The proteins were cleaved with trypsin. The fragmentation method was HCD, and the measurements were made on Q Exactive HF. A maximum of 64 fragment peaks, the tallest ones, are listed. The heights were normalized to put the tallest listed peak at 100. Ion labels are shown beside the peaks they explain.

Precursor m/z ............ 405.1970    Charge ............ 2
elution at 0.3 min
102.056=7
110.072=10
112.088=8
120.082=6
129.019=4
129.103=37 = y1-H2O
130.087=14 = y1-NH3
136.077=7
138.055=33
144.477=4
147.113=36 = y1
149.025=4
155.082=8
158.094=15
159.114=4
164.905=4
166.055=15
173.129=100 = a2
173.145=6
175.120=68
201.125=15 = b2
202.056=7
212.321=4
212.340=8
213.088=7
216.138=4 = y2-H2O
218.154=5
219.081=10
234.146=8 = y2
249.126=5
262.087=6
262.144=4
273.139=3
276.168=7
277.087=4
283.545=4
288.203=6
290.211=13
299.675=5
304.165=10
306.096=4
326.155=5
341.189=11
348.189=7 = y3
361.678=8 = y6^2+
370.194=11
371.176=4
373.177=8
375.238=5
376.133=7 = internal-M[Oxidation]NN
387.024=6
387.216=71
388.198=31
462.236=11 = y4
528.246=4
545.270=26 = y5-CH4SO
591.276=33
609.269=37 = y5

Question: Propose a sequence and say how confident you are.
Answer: SLM[Oxidation]NNSK (99%)

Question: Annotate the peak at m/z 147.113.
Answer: At m/z 147.113 the ion is y1, which denotes the last residue (K), charge 1+.

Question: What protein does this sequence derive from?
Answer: Proteasome adapter and scaffold protein ECM29 (ECPAS, Q5VYK3), residues 700 to 706.

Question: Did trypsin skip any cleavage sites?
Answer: No site was missed.